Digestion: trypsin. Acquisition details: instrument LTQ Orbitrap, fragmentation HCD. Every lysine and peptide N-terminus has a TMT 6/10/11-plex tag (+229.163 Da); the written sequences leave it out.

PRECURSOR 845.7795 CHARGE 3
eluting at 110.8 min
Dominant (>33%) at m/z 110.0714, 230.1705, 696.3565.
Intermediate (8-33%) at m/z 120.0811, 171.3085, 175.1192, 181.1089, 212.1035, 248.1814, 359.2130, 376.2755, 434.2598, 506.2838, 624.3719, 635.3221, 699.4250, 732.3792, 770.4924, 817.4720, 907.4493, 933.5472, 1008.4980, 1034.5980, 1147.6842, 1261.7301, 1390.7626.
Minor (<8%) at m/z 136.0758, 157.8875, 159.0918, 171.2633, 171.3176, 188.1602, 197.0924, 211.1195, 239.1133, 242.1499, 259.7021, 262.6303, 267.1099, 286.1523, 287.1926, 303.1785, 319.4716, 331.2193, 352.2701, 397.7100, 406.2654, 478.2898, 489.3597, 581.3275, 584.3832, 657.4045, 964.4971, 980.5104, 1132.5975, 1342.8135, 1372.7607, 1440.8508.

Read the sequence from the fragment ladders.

The precursor at m/z 845.7795 with charge 3+ has a neutral mass of 2534.317 Da.

From the C-terminus, the y series, with water plus one proton (19.018) as its origin:
y1 175.1192: +156.1014 = R
y2 303.1785: +128.0593 = Q
y ion 657.4045: +354.2260 = residues left unassigned
y ion 770.4924: +113.0879 = L/I
y ion 933.5472: +163.0548 = Y
y ion 1034.5980: +101.0508 = T
y ion 1147.6842: +113.0862 = L/I
y ion 1261.7301: +114.0459 = N
y ion 1390.7626: +129.0325 = E
Gap from the last y ion to MH+: 1144.56 = residues left unassigned

With a proton (1.007) as the starting point, the b ladder from the N-terminus reads:
b1 287.1926: +286.1853 = G with the terminal +229.16
b2 434.2598: +147.0672 = F
b3 581.3275: +147.0677 = F
b4 696.3565: +115.0290 = D
b6 907.4493: +211.0928 = a gap that may be N + P (this step gives no order)
b7 1008.4980: +101.0487 = T

Joining the ladders at b 1008.4980 and y 1390.7626: 137.07 = H

These singly charged ions give only part of the sequence: GFFD[211.0928 Da]THENLTYL[354.2260 Da]QR. Each L may be isoleucine.

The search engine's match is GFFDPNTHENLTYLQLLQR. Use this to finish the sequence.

The gap of 211.0928 is PN, calculated 211.096.
The gap of 354.2260 is QLL, calculated 354.227.
Calculated mass 2534.312 Da; observed 2534.317 Da.

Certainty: very strong, 99%
What each peak is: 175.1192 [y1], 303.1785 [y2], 657.4045 [y5], 770.4924 [y6], 933.5472 [y7], 1034.5980 [y8], 1147.6842 [y9], 1261.7301 [y10], 1390.7626 [y11], 287.1926 [b1], 434.2598 [b2], 581.3275 [b3], 696.3565 [b4], 907.4493 [b6], 1008.4980 [b7], 286.1523 [y2-NH3], 1372.7607 [y11-H2O], 406.2654 [a2], 980.5104 [a7], 211.1195 [int TH-CO], 212.1035 [int PN], 239.1133 [int TH], 242.1499 [int LQ], 267.1099 [int HE], 110.0714 [imm(H)], 120.0811 [imm(F)], 136.0758 [imm(Y)], 230.1705 [tag ion]